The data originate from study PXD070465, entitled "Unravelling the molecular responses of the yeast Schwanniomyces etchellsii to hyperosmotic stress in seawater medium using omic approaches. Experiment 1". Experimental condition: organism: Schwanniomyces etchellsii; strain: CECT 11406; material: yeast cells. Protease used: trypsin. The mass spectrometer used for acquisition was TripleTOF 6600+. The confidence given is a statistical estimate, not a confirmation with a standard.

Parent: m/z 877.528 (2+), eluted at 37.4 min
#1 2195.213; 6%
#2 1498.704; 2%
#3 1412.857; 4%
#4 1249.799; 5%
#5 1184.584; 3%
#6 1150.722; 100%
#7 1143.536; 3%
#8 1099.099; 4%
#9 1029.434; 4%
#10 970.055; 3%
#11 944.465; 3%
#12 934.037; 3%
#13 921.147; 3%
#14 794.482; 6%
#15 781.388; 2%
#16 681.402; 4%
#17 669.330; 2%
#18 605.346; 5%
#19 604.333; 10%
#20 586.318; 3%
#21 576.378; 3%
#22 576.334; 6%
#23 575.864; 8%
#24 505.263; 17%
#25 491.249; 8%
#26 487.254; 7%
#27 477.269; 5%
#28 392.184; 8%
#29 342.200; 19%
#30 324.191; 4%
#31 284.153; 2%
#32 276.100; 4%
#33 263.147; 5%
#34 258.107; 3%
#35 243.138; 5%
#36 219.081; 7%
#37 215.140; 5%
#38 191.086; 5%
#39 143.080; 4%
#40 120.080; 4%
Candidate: EIVYVPGTLLAQLPIK - very likely
Elemental formula: C84H140N18O22
Explained intensity: 63%
Cleavages seen: 4 of 15
Precursor neutral mass: 1753.041 Da
Residues the ladder does not order: E1-I2, P6-K16
Labelled peaks: 1150.722 (y11), 342.200 (b3), 505.263 (b4), 604.333 (b5), 575.864 (y11^2+), 487.254 (b4-H2O), 215.140 (a2), 243.138 (b2), 477.269 (a4), 1249.799 (y12), 1412.857 (y13), 324.191 (b3-H2O), 586.318 (b5-H2O)